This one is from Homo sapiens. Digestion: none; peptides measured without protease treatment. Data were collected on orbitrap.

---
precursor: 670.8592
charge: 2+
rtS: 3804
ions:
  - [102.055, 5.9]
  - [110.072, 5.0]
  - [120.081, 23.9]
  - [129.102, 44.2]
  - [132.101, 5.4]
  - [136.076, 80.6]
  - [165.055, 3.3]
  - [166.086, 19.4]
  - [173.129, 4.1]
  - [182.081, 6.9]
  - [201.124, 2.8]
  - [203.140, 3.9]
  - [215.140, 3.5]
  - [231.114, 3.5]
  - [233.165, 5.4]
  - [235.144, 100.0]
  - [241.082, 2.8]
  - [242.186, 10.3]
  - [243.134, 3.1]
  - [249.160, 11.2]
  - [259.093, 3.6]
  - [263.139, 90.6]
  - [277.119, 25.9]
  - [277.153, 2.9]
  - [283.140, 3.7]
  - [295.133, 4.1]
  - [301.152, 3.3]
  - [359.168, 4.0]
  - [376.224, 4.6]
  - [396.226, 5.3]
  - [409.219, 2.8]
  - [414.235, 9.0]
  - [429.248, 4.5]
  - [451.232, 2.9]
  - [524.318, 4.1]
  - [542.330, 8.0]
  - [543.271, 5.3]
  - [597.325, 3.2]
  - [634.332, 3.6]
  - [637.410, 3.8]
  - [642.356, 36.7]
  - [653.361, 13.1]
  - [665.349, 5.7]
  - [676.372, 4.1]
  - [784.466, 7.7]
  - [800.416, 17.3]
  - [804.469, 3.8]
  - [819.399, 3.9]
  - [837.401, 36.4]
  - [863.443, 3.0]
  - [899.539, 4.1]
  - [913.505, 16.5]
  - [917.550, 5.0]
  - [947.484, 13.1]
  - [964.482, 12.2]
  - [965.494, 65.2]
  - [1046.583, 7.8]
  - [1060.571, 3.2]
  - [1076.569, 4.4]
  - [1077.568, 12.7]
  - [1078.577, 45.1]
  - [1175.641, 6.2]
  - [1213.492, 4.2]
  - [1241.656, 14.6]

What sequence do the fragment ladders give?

A neutral mass of 1339.704 Da follows from the precursor at m/z 670.8592 with charge 2+.

Here is the y series, read from the C-terminus and starting from water plus a proton (19.018):
y1 166.086: +147.068 = F
y2 295.133: +129.047 = E
y ion 665.349: +370.216 = an unresolved gap
y ion 837.401: +172.052 = possibly D + G
y ion 965.494: +128.093 = K
y ion 1078.577: +113.083 = L/I
y ion 1241.656: +163.079 = Y
Mass difference, last y ion to MH+: 99.06 = V

Stepping through the b ions from the N-terminus, beginning from a proton (1.007):
b2 263.139: +262.132 = possibly V + Y
b3 376.224: +113.085 = L/I
b ion 676.372: +300.148 = an unresolved gap
b ion 804.469: +128.097 = K
b ion 917.550: +113.081 = L/I
b ion 1046.583: +129.033 = E
b ion 1175.641: +129.058 = E
Step from the last b ion to MH+ less water: 147.06 = F

These steps get as far as VYLK<gap 172.052>KLEEF, leaving the gaps open. Read L as L or I.

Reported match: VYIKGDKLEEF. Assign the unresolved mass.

172.052: GD, 172.048 by calculation
The whole peptide comes to 1339.702 Da, against 1339.704 measured.

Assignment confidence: near certain
Explained peaks: 102.055: E immonium, 120.081: F immonium, 136.076: Y immonium, 166.086: y1, 215.140: LE-28 internal, 235.144: a2, 241.082: EE-18 internal, 242.186: IK internal, 243.134: LE internal, 249.160: YI-28 internal, 259.093: EE internal, 263.139: b2, 277.119: y2-18, 277.153: YI internal, 295.133: y2, 301.152: KGD internal, 376.224: b3, 414.235: IKGD internal, 429.248: KGDK internal, 665.349: y5, 676.372: b6, 804.469: b7, 819.399: y7-18, 837.401: y7, 899.539: b8-18, 917.550: b8, 947.484: y8-18, 965.494: y8, 1046.583: b9, 1060.571: y9-18, 1078.577: y9, 1175.641: b10, 1241.656: y10